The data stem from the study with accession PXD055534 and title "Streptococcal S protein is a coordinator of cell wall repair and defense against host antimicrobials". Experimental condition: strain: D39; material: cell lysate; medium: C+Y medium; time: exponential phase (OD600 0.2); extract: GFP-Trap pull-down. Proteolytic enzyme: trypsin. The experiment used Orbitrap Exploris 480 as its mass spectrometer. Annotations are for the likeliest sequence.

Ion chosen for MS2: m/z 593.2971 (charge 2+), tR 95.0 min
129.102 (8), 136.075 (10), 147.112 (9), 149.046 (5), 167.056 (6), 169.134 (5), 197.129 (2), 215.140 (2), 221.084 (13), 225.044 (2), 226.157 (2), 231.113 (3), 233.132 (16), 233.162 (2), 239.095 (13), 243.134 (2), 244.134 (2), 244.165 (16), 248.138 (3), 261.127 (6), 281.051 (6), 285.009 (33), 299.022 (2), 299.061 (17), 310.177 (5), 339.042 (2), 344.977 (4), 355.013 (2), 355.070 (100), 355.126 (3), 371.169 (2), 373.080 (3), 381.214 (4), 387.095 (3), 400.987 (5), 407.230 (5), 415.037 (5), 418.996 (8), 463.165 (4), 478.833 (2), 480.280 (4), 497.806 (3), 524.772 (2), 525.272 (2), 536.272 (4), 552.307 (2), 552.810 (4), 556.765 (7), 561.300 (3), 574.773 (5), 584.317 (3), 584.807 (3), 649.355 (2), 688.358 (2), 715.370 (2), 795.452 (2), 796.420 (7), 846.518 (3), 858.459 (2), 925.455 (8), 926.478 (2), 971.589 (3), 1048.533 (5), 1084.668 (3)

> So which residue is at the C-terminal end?
It is lysine (K).

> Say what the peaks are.
y1+ = 147.11 | y2+ = 244.17 | y3+ = 407.23 | y4+ = 536.27 | y5+ = 649.36 | y6+ = 796.42 | y7+ = 925.46 | b2+ = 261.13 | y1-H2O+ = 129.10 | y2-H2O+ = 226.16 | b2-CH4SO+ = 197.13 | b6-CH4SO+ = 715.37 | a2+ = 233.13 | precursor-CH4SO++ = 561.30 | immonium Y = 136.08

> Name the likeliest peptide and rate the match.
1. M[Oxidation]LEFIEYPK (prob. 99%)

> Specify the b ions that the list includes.
b2.

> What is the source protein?
ArsC family protein (SPD_1291, A0A0H2ZMR7), residues 1 to 9.